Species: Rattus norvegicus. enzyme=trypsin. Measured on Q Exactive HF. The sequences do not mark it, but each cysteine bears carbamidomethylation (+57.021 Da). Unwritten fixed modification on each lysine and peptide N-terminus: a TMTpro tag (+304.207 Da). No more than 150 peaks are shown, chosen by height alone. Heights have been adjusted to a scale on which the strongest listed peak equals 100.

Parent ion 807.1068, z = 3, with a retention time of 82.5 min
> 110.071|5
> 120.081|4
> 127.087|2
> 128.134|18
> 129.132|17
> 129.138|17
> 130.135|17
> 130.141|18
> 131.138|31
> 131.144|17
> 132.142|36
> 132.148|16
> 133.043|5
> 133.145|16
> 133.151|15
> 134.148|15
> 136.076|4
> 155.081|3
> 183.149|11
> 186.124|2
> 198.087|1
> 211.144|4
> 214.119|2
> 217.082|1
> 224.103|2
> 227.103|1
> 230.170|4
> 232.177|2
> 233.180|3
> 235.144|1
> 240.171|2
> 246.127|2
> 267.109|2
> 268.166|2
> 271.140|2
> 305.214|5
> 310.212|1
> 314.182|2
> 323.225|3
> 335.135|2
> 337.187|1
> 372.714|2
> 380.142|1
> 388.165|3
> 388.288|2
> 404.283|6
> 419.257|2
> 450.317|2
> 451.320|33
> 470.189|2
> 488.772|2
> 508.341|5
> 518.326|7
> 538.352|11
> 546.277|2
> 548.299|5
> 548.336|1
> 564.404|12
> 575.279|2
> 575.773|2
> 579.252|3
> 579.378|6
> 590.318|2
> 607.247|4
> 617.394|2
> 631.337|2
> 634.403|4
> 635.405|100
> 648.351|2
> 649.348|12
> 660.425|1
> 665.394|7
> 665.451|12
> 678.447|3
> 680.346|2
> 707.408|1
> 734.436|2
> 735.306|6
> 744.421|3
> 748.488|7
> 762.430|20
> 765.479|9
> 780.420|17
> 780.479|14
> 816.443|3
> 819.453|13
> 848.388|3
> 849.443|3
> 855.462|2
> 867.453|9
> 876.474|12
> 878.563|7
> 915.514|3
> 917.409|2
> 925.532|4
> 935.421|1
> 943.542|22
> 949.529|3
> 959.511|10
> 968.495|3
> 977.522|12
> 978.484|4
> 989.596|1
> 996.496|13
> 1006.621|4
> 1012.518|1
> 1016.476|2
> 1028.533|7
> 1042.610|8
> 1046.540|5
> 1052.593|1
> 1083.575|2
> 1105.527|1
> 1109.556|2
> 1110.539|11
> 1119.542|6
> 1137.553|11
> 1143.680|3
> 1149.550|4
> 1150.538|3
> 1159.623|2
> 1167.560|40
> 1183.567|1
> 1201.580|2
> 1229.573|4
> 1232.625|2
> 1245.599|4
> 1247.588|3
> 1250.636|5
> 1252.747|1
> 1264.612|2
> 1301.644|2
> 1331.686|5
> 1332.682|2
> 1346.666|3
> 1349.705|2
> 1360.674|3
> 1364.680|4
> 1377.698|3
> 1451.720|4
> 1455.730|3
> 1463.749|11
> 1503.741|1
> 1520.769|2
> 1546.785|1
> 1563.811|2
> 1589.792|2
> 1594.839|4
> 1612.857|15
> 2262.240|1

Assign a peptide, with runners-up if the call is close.
VNFDSENGPIVYDTLK (99%)

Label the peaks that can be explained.
- immonium F, 120.081
- tag reporter, 128.134
- tag reporter, 129.132
- tag reporter, 129.138
- tag reporter, 130.135
- tag reporter, 130.141
- tag reporter, 131.138
- tag reporter, 131.144
- tag reporter, 132.142
- tag reporter, 132.148
- tag reporter, 133.145
- tag reporter, 133.151
- tag reporter, 134.148
- immonium Y, 136.076
- internal GPI, 268.166
- cleaved tag, 305.214
- internal PIV, 310.212
- b1, 404.283
- y1, 451.320
- b2, 518.326
- y2, 564.404
- b3, 665.394
- y3, 665.451
- b4, 780.420
- y4, 780.479
- b5-H2O, 849.443
- b5, 867.453
- y5-H2O, 925.532
- y5, 943.542
- a6, 968.495
- b6-H2O, 978.484
- b6, 996.496
- y6, 1042.610
- b7, 1110.539
- b8-H2O, 1149.550
- b8-NH3, 1150.538
- b8, 1167.560
- b9-NH3, 1247.588
- y8, 1252.747
- b9, 1264.612
- a10, 1349.705
- b10-NH3, 1360.674
- b10, 1377.698